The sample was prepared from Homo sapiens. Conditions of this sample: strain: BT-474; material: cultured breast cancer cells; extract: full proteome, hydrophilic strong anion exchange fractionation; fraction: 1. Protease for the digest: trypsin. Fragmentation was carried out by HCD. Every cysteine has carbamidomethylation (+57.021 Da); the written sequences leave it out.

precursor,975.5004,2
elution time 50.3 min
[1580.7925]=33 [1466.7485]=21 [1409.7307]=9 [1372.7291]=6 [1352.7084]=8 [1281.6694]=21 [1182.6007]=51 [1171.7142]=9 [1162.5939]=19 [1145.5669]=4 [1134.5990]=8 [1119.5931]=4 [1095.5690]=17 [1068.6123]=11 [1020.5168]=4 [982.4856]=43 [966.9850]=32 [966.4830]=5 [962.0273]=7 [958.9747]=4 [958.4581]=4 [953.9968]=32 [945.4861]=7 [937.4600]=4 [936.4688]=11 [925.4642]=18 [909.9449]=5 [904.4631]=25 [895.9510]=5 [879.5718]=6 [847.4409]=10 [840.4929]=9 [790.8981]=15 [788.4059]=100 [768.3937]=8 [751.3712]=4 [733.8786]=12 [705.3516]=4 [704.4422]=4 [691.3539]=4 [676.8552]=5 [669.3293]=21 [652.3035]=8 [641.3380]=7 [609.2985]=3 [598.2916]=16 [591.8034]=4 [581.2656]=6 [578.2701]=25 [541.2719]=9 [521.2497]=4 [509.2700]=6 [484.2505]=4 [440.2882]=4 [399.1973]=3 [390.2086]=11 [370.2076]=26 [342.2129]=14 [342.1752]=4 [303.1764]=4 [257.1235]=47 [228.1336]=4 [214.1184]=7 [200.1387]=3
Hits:
1. (carb)-VNINGGAVSLGHPIGMSGAR 0.99
Chemical formula: C81H136N28O26S
Share of listed intensity explained: 82%
Bonds covered: 17 of 19
Protein match: Acetyl-CoA acetyltransferase, mitochondrial (ACAT1, P24752)
Location: 374-393
Organism: Homo sapiens
Precursor neutral mass: 1948.986 Da
Identified fragments:
- y8, 788.41
- y12, 1182.60
- b2, 257.12
- y10, 982.49
- y17, 1580.79
- precursor-NH3 2+, 966.99
- b3, 370.21
- y19 2+, 904.46
- y6, 578.27
- b7, 669.33
- y13, 1281.67
- y16, 1466.75
- b12, 1162.59
- y9, 925.46
- y11, 1095.57
- b6, 598.29
- y17 2+, 790.90
- a3, 342.21
- y16 2+, 733.88
- y4, 390.21
- y18 2+, 847.44
- b5, 541.27
- y15, 1409.73
- b8, 768.39
- y14, 1352.71
- b7-NH3, 652.30
- a12, 1134.60
- y13 2+, 641.34
- b14, 1372.73
- b6-NH3, 581.27
- y19-NH3 2+, 895.95
- y14 2+, 676.86
- y3, 303.18
- y7, 691.35
- b4, 484.25
- internal-NI, 228.13
- y12 2+, 591.80
- b12-NH3, 1145.57
- b8-NH3, 751.37
- internal-NIN, 342.18
- y5, 521.25
- internal-NING, 399.20
- internal-NI-CO, 200.14